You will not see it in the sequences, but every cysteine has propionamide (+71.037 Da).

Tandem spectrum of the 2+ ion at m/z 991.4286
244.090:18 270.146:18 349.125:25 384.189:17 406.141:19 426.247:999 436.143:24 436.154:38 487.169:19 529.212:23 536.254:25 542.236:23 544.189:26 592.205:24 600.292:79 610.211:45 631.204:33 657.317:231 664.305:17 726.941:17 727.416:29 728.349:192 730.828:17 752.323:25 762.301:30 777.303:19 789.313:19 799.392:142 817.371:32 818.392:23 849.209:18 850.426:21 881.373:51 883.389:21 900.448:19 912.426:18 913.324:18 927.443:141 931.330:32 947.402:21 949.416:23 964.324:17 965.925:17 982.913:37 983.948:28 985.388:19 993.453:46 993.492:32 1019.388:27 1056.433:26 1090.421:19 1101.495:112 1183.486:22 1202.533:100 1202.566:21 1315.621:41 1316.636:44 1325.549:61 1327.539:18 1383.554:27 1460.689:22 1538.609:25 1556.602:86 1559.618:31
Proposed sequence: SCSSSSGLTCQAAGCPPGR
Estimated confidence: secure, 99%
Modifications: only the fixed ones
Molecular formula: C76H128N26O30S3
Calculated monoisotopic mass: 1980.8452 Da
Mass error: -1.3 ppm
Intensity explained: 72%
Bond coverage: 12 of 18
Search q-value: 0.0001
Measured neutral mass: 1980.843 Da
Cleavage: one end was not made by the enzyme
Residues whose order the peaks leave open: S1-S3, P16-R19
Peak annotations: y4 426.247, y5 600.292, y6 657.317, y7 728.349, y8 799.392, y9 927.443, y10 1101.495, y11 1202.533, y12 1315.621, y16++ 817.371, b3 349.125, b4 436.154, b6 610.211, b9 881.373, b11 1183.486, b13 1325.549, b15 1556.602, b6-H2O 592.205, b8-H2O 762.301, b15-H2O 1538.609, parent-NH3++ 982.913

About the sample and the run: The origin of the sample is Homo sapiens. Digestion enzyme: trypsin. MS/MS acquired on timsTOF Pro.